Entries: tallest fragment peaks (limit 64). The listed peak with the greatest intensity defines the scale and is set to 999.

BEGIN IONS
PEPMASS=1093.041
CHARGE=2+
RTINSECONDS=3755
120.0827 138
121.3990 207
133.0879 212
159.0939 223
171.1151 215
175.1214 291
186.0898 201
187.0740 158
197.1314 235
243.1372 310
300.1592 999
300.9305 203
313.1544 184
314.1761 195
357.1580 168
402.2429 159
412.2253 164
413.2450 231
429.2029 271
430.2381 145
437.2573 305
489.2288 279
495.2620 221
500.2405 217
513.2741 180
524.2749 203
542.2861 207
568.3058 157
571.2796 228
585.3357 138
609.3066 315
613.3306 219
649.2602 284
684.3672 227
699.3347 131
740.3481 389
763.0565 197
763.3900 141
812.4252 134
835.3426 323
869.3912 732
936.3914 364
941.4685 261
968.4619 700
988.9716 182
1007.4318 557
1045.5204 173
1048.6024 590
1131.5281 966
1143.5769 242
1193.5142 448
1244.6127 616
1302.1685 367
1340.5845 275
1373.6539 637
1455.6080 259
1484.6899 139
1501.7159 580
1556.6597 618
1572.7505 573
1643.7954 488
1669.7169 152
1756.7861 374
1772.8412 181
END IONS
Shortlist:
#1 LGELEAAQELYVEMGDVYR | 99%
Modified residues: none
Intensity explained: 54%
Cleavages seen: 15 of 18
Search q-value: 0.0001
Peak annotations:
175.1214: y1
437.2573: y3
609.3066: y5
740.3481: y6
869.3912: y7
968.4619: y8
1131.5281: y9
1244.6127: y10
1373.6539: y11
1501.7159: y12
1572.7505: y13
1643.7954: y14
1772.8412: y15
171.1151: b2
300.1592: b3
413.2450: b4
542.2861: b5
613.3306: b6
684.3672: b7
812.4252: b8
941.4685: b9
1484.6899: y12-NH3
524.2749: b5-H2O
585.3357: a6
187.0740: GE internal
243.1372: EL internal
314.1761: LEA internal
429.2029: GELE internal

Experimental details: Sample conditions: material: bacterial cells; medium: meat simulation medium; time: exponential growth phase. Proteolytic enzyme: trypsin. Run on Q Exactive HF-X, fragmented with HCD.